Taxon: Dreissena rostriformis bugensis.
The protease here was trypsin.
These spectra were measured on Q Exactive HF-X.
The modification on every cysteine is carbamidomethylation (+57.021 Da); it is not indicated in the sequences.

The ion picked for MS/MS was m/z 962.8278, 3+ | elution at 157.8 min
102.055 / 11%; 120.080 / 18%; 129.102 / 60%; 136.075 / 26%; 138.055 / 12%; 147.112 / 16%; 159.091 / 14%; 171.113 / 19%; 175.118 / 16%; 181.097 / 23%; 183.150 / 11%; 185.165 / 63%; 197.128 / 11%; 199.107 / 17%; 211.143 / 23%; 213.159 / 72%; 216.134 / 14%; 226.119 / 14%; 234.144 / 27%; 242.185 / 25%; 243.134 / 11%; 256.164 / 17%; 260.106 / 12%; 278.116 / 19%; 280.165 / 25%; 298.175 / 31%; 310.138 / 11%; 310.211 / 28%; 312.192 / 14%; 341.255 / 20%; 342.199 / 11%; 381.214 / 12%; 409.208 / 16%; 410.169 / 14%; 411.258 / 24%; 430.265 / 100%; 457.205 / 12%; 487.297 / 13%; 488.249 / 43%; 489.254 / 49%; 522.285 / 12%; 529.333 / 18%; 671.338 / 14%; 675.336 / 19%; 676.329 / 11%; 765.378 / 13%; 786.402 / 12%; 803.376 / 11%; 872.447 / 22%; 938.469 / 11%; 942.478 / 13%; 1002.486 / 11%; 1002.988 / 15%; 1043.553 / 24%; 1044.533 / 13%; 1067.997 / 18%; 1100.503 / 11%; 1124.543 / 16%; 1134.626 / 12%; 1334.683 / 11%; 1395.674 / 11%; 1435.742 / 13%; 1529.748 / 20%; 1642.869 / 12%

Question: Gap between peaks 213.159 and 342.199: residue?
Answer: Between the peaks lies a gap of 129.040, matching glutamate (E), for which the residue mass is 129.043.

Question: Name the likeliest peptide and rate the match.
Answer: VLEPTVLMEMTLSDGNIHTFEVPVSK 99%

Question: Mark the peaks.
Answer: 430.265 [y4] | 213.159 [b2] | 185.165 [a2] | 129.102 [y1-H2O] | 298.175 [int(PTV)] | 234.144 [y2] | 280.165 [int(PTV-H2O)] | 1043.553 [y9] | 411.258 [int(PTVL)] | 872.447 [y16++] | 1529.748 [y14] | 529.333 [y5] | 1067.997 [y19++] | 120.080 [imm. F] | 256.164 [y5-H2O++] | 147.112 [y1] | 1124.543 [y20++] | 1002.988 [y18++ iso1] | 671.338 [int(PTVLME)] | 216.134 [y2-H2O] | 765.378 [y14++] | 1642.869 [y15] | 522.285 [y9++] | 1002.486 [y18++] | 342.199 [b3] | 102.055 [imm. E]

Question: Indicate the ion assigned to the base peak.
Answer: The peak at m/z 430.265 comes from y4, that is, the last 4 residues (PVSK), charge 1+.

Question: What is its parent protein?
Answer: COMM domain-containing protein 5 (DPMN_116730, A0A9D4KPC2, Dreissena polymorpha), residues 169 to 194; number of other genes with the same peptide: 1.

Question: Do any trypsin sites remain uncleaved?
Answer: No, none.